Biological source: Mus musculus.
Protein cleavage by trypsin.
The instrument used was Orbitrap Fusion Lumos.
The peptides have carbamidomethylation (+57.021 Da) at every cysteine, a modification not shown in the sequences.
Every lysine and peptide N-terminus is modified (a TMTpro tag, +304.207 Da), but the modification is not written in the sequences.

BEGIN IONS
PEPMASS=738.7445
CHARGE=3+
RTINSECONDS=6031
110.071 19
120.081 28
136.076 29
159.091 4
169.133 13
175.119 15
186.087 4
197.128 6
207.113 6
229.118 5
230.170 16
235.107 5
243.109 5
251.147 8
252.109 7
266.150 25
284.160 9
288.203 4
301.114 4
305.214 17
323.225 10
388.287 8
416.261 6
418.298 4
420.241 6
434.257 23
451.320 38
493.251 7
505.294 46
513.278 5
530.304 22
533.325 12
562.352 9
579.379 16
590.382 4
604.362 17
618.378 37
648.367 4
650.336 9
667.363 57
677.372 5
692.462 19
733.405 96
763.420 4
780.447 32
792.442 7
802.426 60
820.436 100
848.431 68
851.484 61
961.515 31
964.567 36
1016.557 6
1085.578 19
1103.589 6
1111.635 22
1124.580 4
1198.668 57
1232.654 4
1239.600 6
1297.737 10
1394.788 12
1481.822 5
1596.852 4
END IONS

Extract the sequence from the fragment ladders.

The precursor has m/z 738.7445 and charge 3+, which gives a neutral mass of 2213.212 Da.

y ladder as read from the C-terminus, with water plus a proton (19.018) as the base:
y1 175.119: +156.101 = R
y2 288.203: +113.084 = L/I
y3 416.261: +128.058 = Q
y4 530.304: +114.043 = N
y5 667.363: +137.059 = H
y6 780.447: +113.084 = L/I
y7 851.484: +71.037 = A
y8 964.567: +113.083 = L/I
y9 1111.635: +147.068 = F
y10 1198.668: +87.033 = S
y11 1297.737: +99.069 = V
y12 1394.788: +97.051 = P
y13 1481.822: +87.034 = S
y14 1596.852: +115.030 = D
MH+ minus the last y ion: 617.37 = unidentified residues

b ladder as read from the N-terminus, with a proton (1.007) as the base:
b1 434.257: +433.250 = E with the terminal +304.21
b2 505.294: +71.037 = A
b3 618.378: +113.084 = L/I
b4 733.405: +115.027 = D
b5 820.436: +87.031 = S
b7 1016.557: +196.121 = perhaps P + V (order unknown)
b8 1103.589: +87.032 = S

EAIDSPVSFLALHNQIR matches; calculated mass 2213.213 Da. Note that the steps do not separate L from I.

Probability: 99%
What each peak is:
y1+ +R 175.119
y2+ +I 288.203
y3+ +Q 416.261
y4+ +N 530.304
y5+ +H 667.363
y6+ +L 780.447
y7+ +A 851.484
y8+ +L 964.567
y9+ +F 1111.635
y10+ +S 1198.668
y11+ +V 1297.737
y12+ +P 1394.788
y13+ +S 1481.822
y14+ +D 1596.852
b1+ +E 434.257
b2+ +A 505.294
b3+ +I 618.378
b4+ +D 733.405
b5+ +S 820.436
b7+ +PV 1016.557
b8+ +S 1103.589
y4-NH3+ 513.278
y5-NH3+ 650.336
y6-NH3+ 763.420
b5-H2O+ 802.426
b8-H2O+ 1085.578
b9-H2O+ 1232.654
a3+ 590.382
a5+ 792.442
internal-PV-CO 169.133
internal-PV 197.128
internal-SF-CO 207.113
internal-ID 229.118
internal-SF 235.107
internal-NQ 243.109
internal-HN 252.109
internal-SPV-H2O 266.150
internal-SPV 284.160
internal-LHNQ 493.251
Imm-H 110.071
Imm-F 120.081
cleaved tag 305.214
Looks chimeric with: DLAEDLYDGQVLQK, 3+, precursor 739.07. Ions: y1+ 451.320, b2+ 533.325, y2+ 579.379, b3+ 604.362, y3+ 692.462, b5+ 848.431, b6+ 961.515, b7+ 1124.580, b8+ 1239.600